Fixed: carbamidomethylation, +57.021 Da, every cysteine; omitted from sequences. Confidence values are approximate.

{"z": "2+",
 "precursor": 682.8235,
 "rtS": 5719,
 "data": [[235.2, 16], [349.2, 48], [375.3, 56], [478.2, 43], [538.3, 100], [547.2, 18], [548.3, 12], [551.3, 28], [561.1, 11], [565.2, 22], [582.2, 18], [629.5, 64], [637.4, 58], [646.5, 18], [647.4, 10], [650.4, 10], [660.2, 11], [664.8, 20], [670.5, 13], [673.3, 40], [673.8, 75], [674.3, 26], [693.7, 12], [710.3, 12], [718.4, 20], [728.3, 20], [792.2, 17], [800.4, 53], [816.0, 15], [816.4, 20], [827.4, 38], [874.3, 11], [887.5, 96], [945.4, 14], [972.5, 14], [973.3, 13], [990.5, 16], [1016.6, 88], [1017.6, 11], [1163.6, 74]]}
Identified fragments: 349.2: b3, 375.3: y3, 478.2: b4, 538.3: y4, 547.2: b5-H2O, 565.2: b5, 582.2: y9++, 637.4: y5, 673.8: precursor-H2O++, 710.3: b6-H2O, 728.3: b6, 800.4: y6, 827.4: b7, 887.5: y7, 972.5: b8-H2O, 990.5: b8, 1016.6: y8, 1017.6: y8 M+1, 1163.6: y9
Match: NSFESYVYSLR
Match confidence: 99%
Mods: none | Monoisotopic mass: 1363.6408 Da | Mass error: -6.1 ppm | Intensity explained: 68% | Cleavages seen: 7 of 10 | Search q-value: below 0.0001 | Protein: Uncharacterized protein (AB1Y20_001834, A0AB34K8Y4) | Location: 618-628 | Species: Prymnesium parvum | Measured neutral mass: 1363.632 Da

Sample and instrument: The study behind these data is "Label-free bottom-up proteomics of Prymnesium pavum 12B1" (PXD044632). The sample derives from Prymnesium parvum. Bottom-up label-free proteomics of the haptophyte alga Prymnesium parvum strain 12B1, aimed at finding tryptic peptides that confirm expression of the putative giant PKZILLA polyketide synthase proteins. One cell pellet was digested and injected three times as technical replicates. Enzyme used for proteolysis: trypsin. The measurements used Orbitrap Fusion as the mass spectrometer and CID for fragmentation. MS2 resolution: low (0.5 m/z tolerance).